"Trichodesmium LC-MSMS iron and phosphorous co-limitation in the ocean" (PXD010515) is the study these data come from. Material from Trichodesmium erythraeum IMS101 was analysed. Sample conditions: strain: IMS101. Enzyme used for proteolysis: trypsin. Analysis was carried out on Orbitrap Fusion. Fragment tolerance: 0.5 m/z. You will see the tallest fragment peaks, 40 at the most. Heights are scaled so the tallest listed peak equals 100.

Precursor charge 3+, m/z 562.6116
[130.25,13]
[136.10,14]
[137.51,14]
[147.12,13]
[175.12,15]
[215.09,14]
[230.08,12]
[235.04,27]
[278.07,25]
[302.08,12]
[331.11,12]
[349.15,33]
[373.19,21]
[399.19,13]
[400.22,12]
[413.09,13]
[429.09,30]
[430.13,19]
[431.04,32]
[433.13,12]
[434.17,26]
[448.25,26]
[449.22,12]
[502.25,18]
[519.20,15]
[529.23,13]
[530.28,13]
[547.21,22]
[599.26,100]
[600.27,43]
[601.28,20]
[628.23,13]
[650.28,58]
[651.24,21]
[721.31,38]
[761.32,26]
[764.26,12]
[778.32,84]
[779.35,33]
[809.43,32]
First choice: FTQGLVDFGASDVAMK
Certainty: very strong
PTMs: none
Formula: C75H116N18O24S
Calculated monoisotopic mass: 1684.8131 Da
Explained intensity: 47%
Bond coverage: 9 of 15
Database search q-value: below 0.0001
Protein: Phosphate-binding protein (Tery_3534, Q10YQ2)
Position in protein: 86-101
Organism: Trichodesmium erythraeum
Observed mass: 1684.813 Da
Matched peaks: 147.12 -> y1, 175.12 -> y3++, 278.07 -> y2, 331.11 -> y3-H2O, 349.15 -> y3, 434.17 -> b4, 448.25 -> y4, 519.20 -> a5 or b10++, 529.23 -> b5-H2O, 530.28 -> b5-NH3, 547.21 -> b5, 628.23 -> b6-H2O, 650.28 -> y6, 651.24 -> y6 iso1, 721.31 -> y7, 778.32 -> y8, 779.35 -> y8 iso1